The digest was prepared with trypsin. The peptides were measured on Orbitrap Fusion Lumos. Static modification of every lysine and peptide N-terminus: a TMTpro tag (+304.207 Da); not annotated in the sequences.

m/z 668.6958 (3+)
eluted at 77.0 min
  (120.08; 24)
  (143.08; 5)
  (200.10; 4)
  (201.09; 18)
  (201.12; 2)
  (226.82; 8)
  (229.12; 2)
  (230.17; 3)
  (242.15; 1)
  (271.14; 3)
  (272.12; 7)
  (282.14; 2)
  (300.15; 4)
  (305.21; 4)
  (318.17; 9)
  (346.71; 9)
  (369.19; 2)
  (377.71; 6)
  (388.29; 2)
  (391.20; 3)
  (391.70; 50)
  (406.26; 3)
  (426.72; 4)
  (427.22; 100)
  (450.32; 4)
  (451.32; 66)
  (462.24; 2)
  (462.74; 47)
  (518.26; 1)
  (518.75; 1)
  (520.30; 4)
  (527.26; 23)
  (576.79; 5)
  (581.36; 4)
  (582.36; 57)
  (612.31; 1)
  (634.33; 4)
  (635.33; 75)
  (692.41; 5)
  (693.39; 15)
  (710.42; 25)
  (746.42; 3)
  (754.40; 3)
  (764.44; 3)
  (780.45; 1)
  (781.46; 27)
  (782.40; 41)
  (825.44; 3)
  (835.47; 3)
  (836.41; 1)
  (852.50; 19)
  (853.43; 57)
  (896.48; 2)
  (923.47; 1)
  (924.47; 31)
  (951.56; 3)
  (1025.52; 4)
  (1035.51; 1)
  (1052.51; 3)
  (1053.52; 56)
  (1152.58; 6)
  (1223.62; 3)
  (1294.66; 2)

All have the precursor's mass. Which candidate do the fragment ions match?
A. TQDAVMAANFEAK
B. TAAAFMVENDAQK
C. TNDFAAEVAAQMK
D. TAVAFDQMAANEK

Choose C, TNDFAAEVAAQMK.

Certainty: 0.99
Peaks accounted for: y_1+ +K (451.32) | y_2+ +M (582.36) | y_3+ +Q (710.42) | y_4+ +A (781.46) | y_5+ +A (852.50) | y_6+ +V (951.56) | b_1+ +T (406.26) | b_2+ +N (520.30) | b_3+ +D (635.33) | b_4+ +F (782.40) | b_5+ +A (853.43) | b_6+ +A (924.47) | b_7+ +E (1053.52) | b_8+ +V (1152.58) | b_9+ +A (1223.62) | b_10+ +A (1294.66) | y_3-H2O+ (692.41) | y_3-NH3+ (693.39) | b_5-NH3+ (836.41) | b_7-H2O+ (1035.51) | a_4+ (754.40) | a_5+ (825.44) | a_6+ (896.48) | a_7+ (1025.52) | int. AA (143.08) | int. AQ (200.10) | int. AE (201.09) | int. EV-CO (201.12) | int. EV (229.12) | int. VAA (242.15) | int. AAQ (271.14) | int. AAE (272.12) | int. AEV-H2O (282.14) | int. AEV (300.15) | imm. F (120.08) | tag ion (305.21)